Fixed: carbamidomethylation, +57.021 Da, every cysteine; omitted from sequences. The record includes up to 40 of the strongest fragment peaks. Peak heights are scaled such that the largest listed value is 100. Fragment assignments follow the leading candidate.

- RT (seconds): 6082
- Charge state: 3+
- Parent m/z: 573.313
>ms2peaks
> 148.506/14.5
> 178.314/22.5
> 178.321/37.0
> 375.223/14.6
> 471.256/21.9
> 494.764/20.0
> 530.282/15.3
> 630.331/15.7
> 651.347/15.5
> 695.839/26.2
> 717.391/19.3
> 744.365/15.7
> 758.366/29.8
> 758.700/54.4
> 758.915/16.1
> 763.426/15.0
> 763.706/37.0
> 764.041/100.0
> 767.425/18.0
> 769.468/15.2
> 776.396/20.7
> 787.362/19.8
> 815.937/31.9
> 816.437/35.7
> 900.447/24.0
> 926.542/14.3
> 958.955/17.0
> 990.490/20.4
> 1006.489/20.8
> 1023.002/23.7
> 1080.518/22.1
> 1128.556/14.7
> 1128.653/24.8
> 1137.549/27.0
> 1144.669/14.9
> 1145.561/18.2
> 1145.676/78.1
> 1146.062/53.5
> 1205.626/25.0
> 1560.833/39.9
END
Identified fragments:
mz,ion
717.391,y12(2+)
926.542,z8
758.915,z13(2+)
815.937,z14(2+) +N
494.764,b9(2+)
530.282,b10(2+) +A
651.347,b12(2+) +EL
630.331,c6
1205.626,c11
1560.833,c14 +LLE
816.437,z14(2+) iso1
Best candidate: ANVGDRYVIAELLER, confident
Modified residues: none
Molecular formula: C75H124N22O24
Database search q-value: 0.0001
Precursor neutral mass: 1716.917 Da
Order not shown by the fragments: G4-R6, V8-I9, L13-E14

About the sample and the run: The peptides come from proteins digested with trypsin. The technique used to fragment the peptides was EThcD.